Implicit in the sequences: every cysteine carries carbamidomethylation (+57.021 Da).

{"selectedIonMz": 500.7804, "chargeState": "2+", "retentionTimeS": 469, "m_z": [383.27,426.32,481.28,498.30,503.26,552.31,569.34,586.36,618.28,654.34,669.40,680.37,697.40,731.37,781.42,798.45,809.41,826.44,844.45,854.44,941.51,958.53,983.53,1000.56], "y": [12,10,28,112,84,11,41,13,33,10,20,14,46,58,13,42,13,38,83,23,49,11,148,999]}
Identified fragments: 1000.56 p; 498.30 b4; 503.26 y4; 844.45 y7; 731.37 y6; 697.40 b6; 798.45 a7; 569.34 b5; 826.44 b7; 618.28 y5; 481.28 b4-NH3; 669.40 a6; 680.37 b6-NH3; 809.41 b7-NH3; 383.27 b3; 552.31 b5-NH3
Best hit: RLLDAQER, 99%
Formula: C41H73N15O14 | Theoretical neutral mass: 999.5461 Da | Explained intensity: 85% | Bond coverage: 7 of 7 | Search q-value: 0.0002 | From protein: Ras/Rap GTPase-activating protein SynGAP (Syngap1, F6SEU4) | Position in protein: 1287-1294 | Observed mass: 999.546 Da

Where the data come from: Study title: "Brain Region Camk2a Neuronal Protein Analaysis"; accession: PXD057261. Organism(s): Mus musculus. Protein digestion was performed with trypsin. Instrument = timsTOF Pro.